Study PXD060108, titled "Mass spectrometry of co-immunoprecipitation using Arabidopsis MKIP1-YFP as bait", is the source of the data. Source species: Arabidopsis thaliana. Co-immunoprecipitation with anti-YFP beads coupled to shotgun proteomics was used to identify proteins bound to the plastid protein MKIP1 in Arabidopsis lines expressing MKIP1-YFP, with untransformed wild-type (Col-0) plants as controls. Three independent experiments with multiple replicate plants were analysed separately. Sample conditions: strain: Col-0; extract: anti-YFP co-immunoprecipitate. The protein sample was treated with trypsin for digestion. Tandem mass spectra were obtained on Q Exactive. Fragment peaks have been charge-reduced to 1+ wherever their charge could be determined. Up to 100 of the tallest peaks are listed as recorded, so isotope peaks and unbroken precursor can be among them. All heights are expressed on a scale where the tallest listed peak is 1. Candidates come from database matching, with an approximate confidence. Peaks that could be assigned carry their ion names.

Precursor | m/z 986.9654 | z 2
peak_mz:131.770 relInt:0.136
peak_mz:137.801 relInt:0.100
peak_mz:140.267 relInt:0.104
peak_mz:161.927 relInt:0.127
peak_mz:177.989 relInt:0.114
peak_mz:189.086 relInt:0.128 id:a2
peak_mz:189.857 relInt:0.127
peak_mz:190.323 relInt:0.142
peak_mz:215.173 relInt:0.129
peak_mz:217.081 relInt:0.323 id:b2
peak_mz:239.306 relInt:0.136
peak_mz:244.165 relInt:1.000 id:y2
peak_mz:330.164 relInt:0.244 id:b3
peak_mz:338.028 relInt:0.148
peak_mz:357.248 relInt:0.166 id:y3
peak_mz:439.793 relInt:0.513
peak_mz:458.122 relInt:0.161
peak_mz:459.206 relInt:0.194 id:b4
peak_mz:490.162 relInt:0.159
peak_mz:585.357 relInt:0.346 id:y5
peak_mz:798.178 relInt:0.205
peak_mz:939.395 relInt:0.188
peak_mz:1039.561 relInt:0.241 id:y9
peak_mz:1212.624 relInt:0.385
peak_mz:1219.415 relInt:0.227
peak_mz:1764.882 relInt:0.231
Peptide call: SELESTDDGPEEVVEIPK (fairly high, 90%)
Modifications: none; Elemental formula: C83H133N19O36; Error: +0.1 ppm; Intensity explained: 44%; Observed mass: 1971.916 Da; Residues the ladder does not order: S1-E2, S5-G9, P10-V13, V14-E15, P17-K18